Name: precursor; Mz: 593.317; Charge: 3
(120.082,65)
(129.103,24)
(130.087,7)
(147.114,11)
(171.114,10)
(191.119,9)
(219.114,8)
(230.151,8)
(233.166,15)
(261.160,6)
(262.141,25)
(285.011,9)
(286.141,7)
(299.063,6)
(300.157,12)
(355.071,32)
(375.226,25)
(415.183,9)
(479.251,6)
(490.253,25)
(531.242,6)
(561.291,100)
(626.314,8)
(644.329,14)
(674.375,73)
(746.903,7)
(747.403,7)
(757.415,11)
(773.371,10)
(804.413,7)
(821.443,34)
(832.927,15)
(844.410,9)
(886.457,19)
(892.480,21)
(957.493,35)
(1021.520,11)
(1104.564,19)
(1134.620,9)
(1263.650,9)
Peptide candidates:
1. LGDTKELEAFIADLDK (very high)
Mods: none
Elemental formula: C79H128N18O28
Calculated monoisotopic mass: 1776.9145 Da
Share of listed intensity explained: 90%
Taxon: Homo sapiens
Order taken from the database: T4-K5
Identified fragments: y1 = 147.11, y2 = 262.14, y3 = 375.23, y4 = 490.25, y5 = 561.29, y6 = 674.38, y7 = 821.44, y8 = 892.48, y9 = 1021.52, y10 = 1134.62, y11 = 1263.65, y13^2 = 746.90, y14^2 = 804.41, y15^2 = 832.93, b2 = 171.11, b3 = 286.14, b6 = 644.33, b7 = 757.42, b8 = 886.46, b9 = 957.49, b9^2 = 479.25, b10 = 1104.56, y1-H2O = 129.10, y1-NH3 = 130.09, b6-H2O = 626.31, int. AF-CO = 191.12, int. AF = 219.11, int. TK = 230.15, int. FI-CO = 233.17, int. FI = 261.16, int. IAD = 300.16, int. ADLD = 415.18, immonium F = 120.08, y13^2+i = 747.40

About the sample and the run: Sample from Homo sapiens. Digestion protease: trypsin. Fragmentation technique: HCD.